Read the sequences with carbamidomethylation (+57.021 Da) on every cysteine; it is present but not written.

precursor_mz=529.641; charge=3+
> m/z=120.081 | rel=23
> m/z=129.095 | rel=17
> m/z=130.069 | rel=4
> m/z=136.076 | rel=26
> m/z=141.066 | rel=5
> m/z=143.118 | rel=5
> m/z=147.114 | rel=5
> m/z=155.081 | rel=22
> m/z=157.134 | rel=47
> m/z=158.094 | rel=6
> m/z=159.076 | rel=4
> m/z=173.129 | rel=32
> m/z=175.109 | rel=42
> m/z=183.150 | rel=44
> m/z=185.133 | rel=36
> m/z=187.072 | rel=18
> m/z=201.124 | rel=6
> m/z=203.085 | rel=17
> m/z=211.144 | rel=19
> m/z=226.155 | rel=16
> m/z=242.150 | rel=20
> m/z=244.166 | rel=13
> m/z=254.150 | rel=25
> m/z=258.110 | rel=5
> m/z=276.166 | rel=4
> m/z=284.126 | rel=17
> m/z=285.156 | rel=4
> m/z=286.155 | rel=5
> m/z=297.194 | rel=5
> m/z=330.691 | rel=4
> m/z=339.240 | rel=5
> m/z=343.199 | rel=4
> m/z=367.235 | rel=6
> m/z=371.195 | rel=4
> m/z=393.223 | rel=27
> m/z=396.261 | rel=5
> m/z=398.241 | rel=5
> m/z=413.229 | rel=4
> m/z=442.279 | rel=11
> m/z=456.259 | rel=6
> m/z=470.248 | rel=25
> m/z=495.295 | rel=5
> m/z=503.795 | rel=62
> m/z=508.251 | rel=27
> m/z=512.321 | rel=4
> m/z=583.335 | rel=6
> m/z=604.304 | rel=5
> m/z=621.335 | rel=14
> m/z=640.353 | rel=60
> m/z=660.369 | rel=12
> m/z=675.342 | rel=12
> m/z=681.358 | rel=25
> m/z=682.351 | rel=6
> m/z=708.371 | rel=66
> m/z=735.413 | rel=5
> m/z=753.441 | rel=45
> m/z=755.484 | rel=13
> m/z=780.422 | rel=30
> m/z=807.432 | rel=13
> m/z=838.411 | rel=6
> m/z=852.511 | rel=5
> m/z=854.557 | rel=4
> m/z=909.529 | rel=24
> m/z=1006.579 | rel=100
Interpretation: LAGEPLPGVIGIGHTR [0.99]
PTMs: none
Elemental formula: C71H119N21O20
Monoisotopic mass: 1585.8940 Da
Cleavages seen: 11 of 15
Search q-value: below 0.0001
Source protein: Glutamine--fructose-6-phosphate aminotransferase [isomerizing] (glmS, Q577Y1)
Position in protein: 58-73
Taxon: Brucella abortus
Ion assignments:
157.134 → a2
158.094 → y1-NH3
242.150 → b3
254.150 → int. PGV
258.110 → int. AGE
276.166 → y2
284.126 → int. GEP
343.199 → a4
367.235 → int. LPGV
371.195 → b4
413.229 → y3
470.248 → y4
503.795 → y10^2
583.335 → y5
640.353 → y6
660.369 → b7-H2O
735.413 → b8
753.441 → y7
852.511 → y8
909.529 → y9
1006.579 → y10

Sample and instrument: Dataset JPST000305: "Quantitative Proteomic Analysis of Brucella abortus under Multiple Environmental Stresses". Sampled organism(s): Brucella abortus. Recorded for this sample: strain: 104-M; material: cells. Protease used: trypsin. Instrument = Q Exactive.